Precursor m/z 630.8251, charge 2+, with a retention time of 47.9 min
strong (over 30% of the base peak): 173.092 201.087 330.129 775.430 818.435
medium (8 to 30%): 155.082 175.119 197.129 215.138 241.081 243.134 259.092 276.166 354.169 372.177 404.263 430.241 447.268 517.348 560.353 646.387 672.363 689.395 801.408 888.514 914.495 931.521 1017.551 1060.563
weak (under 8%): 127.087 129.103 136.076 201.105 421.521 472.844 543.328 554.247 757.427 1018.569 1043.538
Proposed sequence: AEELEELK[+43.0058]TR, probability 90%
PTMs: carbamylation on K8
Molecular formula: C52H89N15O21
Explained intensity: 72%
Bond coverage: 8 of 9
Organism: Salpingoeca rosetta
Neutral mass: 1259.636 Da
Peak identities: a2 (173.092) | y1 (175.119) | b2 (201.087) | int(EL-CO) (215.138) | int(EE-H2O) (241.081) | int(EL) (243.134) | int(EE) (259.092) | y2 (276.166) | b3 (330.129) | int(EEL) (372.177) | y3-NH3 (430.241) | y3 (447.268) | y4-NH3 (543.328) | b5-H2O (554.247) | y4 (560.353) | y5-NH3 (672.363) | y5 (689.395) | y6-NH3 (801.408) | y6 (818.435) | y7-NH3 (914.495) | y7 (931.521) | y8-NH3 (1043.538) | y8 (1060.563)

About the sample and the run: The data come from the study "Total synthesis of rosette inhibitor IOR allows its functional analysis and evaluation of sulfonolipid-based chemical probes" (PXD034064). The enzyme used for digestion was trypsin.